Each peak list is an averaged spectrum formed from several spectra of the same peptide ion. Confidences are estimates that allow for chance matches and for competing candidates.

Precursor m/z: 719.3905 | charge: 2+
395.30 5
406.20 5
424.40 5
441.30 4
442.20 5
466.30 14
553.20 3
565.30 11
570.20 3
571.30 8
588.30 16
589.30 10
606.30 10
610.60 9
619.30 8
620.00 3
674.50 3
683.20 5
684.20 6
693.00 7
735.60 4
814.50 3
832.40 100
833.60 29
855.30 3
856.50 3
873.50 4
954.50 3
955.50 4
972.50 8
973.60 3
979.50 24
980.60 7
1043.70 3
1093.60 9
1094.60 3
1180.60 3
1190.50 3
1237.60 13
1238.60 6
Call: SLGSNFPGIVAFTK
Confidence in the match: confident, 99%
Other contenders: none
PTMs: none | Elemental formula: C67H104N16O19 | Theoretical neutral mass: 1436.7664 Da | Cleavages seen: 9 of 13 | From protein: Putative protein disulfide-isomerase C1F5.02 (SPAC1F5.02, Q10057) | Order taken from the database: S1-L2, P7-I9, T13-K14
Annotated peaks: 395.30 = y3, 441.30 = b5-H2O, 442.20 = b5-NH3, 466.30 = y4, 565.30 = y5, 588.30 = b6-H2O, 606.30 = b6, 610.60 = y12-H2O 2+, 619.30 = y12 2+, 814.50 = y8-H2O, 832.40 = y8, 833.60 = y8 isotope, 856.50 = b9-NH3, 873.50 = b9, 954.50 = b10-H2O, 955.50 = b10-NH3, 972.50 = b10, 973.60 = b10 isotope, 979.50 = y9, 980.60 = y9 isotope, 1093.60 = y10, 1094.60 = y10 isotope, 1180.60 = y11, 1190.50 = b12, 1237.60 = y12, 1238.60 = y12 isotope

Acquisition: This sample is of Schizosaccharomyces pombe origin. Fragmentation: CID. Expect fragment mass errors of up to 0.5 m/z.